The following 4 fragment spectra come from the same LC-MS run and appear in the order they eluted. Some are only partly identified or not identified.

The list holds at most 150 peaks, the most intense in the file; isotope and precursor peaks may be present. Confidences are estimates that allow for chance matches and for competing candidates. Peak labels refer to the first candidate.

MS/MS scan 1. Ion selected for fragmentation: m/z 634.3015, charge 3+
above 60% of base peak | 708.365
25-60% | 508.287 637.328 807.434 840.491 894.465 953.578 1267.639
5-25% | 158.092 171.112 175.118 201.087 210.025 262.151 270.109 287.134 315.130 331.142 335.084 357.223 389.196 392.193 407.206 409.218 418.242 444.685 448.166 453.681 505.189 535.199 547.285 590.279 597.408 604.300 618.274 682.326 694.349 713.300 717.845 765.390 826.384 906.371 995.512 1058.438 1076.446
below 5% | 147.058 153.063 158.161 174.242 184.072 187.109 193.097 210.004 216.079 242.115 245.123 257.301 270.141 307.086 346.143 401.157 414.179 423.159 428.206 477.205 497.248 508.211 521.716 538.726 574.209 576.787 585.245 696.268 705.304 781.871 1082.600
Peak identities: nothing assigned
Proposed sequence: no confident match

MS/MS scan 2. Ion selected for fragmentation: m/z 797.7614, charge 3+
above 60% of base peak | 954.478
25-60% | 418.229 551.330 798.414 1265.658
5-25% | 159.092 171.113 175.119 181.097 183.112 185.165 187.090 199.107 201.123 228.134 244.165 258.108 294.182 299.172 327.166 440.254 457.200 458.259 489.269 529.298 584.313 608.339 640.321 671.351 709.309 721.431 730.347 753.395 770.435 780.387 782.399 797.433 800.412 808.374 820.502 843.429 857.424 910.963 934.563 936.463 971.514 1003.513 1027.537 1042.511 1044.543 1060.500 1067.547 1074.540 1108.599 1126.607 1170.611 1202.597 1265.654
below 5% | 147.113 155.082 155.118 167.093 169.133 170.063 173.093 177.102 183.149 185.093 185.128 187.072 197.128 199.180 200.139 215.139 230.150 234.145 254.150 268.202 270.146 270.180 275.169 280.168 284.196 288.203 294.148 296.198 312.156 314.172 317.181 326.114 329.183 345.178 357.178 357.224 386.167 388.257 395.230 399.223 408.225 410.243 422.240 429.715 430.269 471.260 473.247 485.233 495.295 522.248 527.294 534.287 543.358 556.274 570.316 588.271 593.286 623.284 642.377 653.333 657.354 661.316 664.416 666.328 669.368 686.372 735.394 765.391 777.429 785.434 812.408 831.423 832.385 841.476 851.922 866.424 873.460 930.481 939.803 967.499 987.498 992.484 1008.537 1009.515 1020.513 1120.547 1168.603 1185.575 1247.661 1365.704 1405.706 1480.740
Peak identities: 954.48 -> y8, 1265.66 -> y11, 671.35 -> y6, 1027.54 -> b11, 458.26 -> b5, 857.42 -> y7, 171.11 -> b2, 159.09 -> imm W, 327.17 -> b4-H2O, 1126.61 -> b12, 440.25 -> y3, 1067.55 -> y9, 584.31 -> y5, 258.11 -> int. AAD, 910.96 -> y17++, 770.44 -> b8, 1108.60 -> b12-H2O, 936.46 -> y8-H2O, 841.48 -> b9, 345.18 -> b4, 147.11 -> y1, 1247.66 -> y11-H2O, 312.16 -> int. DVP, 534.29 -> y9++, 1009.52 -> b11-H2O, 386.17 -> int. QAAD, 1168.60 -> y10, 357.18 -> int. AADV, 642.38 -> b7, 653.33 -> y6-H2O, 967.50 -> y18++, 230.15 -> a3, 527.29 -> y4, 317.18 -> a4
Proposed sequence: IGSSLIAQAADVPTLPWSGSH[+57.0215]VK
Confidence: 70%

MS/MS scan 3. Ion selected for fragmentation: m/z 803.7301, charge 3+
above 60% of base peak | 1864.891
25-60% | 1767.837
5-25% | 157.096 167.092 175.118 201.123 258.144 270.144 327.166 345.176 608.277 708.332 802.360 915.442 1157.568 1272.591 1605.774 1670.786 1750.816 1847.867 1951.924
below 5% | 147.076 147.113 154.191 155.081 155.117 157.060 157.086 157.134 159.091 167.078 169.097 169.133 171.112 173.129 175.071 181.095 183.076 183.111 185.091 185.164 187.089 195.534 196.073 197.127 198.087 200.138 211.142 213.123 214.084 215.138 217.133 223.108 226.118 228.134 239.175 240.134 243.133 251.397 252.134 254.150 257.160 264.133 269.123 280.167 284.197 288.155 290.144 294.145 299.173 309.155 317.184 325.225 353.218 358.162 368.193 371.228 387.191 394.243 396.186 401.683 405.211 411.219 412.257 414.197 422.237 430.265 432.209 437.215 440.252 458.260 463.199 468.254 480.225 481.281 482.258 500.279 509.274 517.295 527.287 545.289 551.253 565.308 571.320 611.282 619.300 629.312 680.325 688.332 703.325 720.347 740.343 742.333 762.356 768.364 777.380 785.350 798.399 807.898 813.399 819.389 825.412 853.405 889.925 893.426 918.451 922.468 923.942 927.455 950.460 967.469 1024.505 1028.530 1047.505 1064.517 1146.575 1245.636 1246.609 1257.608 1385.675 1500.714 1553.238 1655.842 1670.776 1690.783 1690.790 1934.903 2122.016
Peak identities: 1864.89 -> y16, 1767.84 -> y15, 608.28 -> y5, 175.12 -> y1, 1951.92 -> y17, 1847.87 -> y16-NH3, 345.18 -> b4, 327.17 -> b4-H2O, 1157.57 -> y9, 915.44 -> y7, 157.10 -> int. SP-CO, 258.14 -> int. SLG, 1272.59 -> y10, 270.14 -> b3-H2O, 1750.82 -> y15-NH3, 1670.79 -> y14, 201.12 -> int. SL, 430.27 -> a5, 185.09 -> int. SP, 1028.53 -> y8, 171.11 -> int. LG, 1934.90 -> y17-NH3, 175.07 -> b2, 923.94 -> y16-H2O++, 440.25 -> b5-H2O, 252.13 -> int. PPG, 458.26 -> b5, 240.13 -> int. SLG-H2O, 243.13 -> int. EL, 527.29 -> b6-H2O, 2122.02 -> y19, 437.22 -> y3, 1385.68 -> y11, 551.25 -> y4, 371.23 -> int. SLGL, 1024.51 -> b11, 173.13 -> int. SL-CO, 155.08 -> int. PG, 967.47 -> y17-H2O++, 157.06 -> b2-H2O, 545.29 -> b6, 290.14 -> y2, 284.20 -> int. LGL, 358.16 -> int. LDE, 183.11 -> int. SL-H2O, 401.68 -> y6++, 893.43 -> b10-NH3, 269.12 -> int. PGN, 147.08 -> a2, 215.14 -> int. EL-CO, 288.16 -> b3, 200.14 -> int. NL-CO, 228.13 -> int. NL, 517.30 -> a6
Proposed sequence: SSLGLSPPGNNLDELLH[+57.0215]GNFDR
Confidence: 90%

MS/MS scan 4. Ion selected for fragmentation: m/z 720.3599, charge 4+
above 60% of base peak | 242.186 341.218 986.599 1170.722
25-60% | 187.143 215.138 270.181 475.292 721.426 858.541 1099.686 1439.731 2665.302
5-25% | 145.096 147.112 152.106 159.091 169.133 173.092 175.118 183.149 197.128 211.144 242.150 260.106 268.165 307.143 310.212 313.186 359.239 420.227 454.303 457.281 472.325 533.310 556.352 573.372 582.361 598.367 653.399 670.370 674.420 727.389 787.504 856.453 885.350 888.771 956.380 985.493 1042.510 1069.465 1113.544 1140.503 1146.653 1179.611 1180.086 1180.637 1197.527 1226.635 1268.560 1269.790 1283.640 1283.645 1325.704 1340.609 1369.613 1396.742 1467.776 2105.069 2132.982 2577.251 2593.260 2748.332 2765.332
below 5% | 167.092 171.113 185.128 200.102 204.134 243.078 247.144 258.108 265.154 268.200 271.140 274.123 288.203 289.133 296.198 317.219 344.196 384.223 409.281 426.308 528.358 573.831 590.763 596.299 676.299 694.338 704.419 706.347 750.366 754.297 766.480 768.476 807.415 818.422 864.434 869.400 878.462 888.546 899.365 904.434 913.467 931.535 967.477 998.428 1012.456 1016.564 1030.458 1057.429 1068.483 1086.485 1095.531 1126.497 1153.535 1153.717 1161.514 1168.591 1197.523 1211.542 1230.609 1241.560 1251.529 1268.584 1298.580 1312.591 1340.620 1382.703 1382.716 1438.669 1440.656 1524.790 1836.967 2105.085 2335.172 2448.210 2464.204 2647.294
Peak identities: 341.22 -> int. VLQ, 187.14 -> a2, 215.14 -> b2, 888.77 -> y22+++, 1226.64 -> y9, 197.13 -> b2-H2O, 307.14 -> y2, 1113.54 -> y8, 2765.33 -> y23, 242.15 -> int. AAV, 985.49 -> y7, 420.23 -> y3, 1325.70 -> y10, 268.17 -> b3-H2O, 856.45 -> y6, 670.37 -> y5, 1396.74 -> y11, 147.11 -> y1, 1467.78 -> y12, 313.19 -> int. ALQ, 533.31 -> y4, 2593.26 -> y21, 2748.33 -> y23-NH3, 159.09 -> imm W, 2464.20 -> y20, 2105.09 -> y17, 271.14 -> int. QAA, 384.22 -> int. ALQA, 1095.53 -> y8-H2O, 2335.17 -> y19, 289.13 -> y2-H2O, 967.48 -> y7-H2O
Proposed sequence: LTAEETEH[+57.0215]MALQAAVLQEWHILC[+57.0215]K
Confidence: 45%
Competing matches: LTAEETE[+57.0215]HMALQAAVLQEWHILC[+57.0215]K [10%]; LTAEE[+57.0215]TEHMALQAAVLQEWHILC[+57.0215]K [10%]; LTAE[+57.0215]ETEHMALQAAVLQEWHILC[+57.0215]K [5%]
Same sequence; the site is what is uncertain.

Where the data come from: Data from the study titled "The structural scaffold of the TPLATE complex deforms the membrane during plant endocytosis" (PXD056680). The sample was obtained from Arabidopsis thaliana. Digestion: trypsin. The technique used to fragment the peptides was HCD.